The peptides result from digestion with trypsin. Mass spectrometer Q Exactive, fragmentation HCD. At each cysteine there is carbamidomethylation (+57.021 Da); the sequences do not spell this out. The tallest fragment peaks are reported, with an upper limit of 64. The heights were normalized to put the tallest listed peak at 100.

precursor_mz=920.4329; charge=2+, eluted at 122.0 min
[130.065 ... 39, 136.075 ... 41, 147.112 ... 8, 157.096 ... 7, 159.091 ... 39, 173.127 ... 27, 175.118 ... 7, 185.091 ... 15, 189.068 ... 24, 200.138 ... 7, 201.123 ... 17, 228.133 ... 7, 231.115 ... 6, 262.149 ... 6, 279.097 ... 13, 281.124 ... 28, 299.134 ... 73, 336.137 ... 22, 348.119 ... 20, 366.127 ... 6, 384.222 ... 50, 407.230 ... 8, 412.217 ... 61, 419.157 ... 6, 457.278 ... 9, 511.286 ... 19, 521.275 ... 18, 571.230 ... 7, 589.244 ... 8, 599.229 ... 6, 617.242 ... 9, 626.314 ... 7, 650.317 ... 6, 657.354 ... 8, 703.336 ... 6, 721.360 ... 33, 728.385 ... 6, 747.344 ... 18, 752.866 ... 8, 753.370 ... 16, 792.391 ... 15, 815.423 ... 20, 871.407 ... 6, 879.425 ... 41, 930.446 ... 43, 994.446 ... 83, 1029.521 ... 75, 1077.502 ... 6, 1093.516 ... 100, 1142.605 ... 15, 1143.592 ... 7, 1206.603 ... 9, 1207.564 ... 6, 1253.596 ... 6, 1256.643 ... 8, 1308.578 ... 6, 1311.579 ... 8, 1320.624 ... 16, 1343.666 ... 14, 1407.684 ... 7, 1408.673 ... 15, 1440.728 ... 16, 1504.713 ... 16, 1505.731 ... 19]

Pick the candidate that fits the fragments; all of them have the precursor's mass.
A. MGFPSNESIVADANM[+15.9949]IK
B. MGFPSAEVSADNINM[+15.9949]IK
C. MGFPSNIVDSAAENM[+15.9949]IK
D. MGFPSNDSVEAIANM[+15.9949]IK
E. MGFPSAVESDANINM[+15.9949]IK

(C)

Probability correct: 99%
Annotation: 147.112 (y1), 189.068 (b2), 281.124 (int. PSN-18), 299.134 (int. PSN), 336.137 (b3), 407.230 (y3), 412.217 (int. PSNI), 457.278 (y4-64), 511.286 (int. PSNIV), 521.275 (y4), 617.242 (b6-17), 626.314 (int. PSNIVD), 650.317 (y5), 657.354 (y6-64), 703.336 (y6-18), 721.360 (y6), 747.344 (b7), 752.866 (y14(2+)), 792.391 (y7), 815.423 (y8-64), 879.425 (y8), 930.446 (y9-64), 994.446 (y9), 1029.521 (y10-64), 1093.516 (y10), 1142.605 (y11-64), 1206.603 (y11), 1256.643 (y12-64), 1320.624 (y12), 1407.684 (y13), 1440.728 (y14-64), 1504.713 (y14)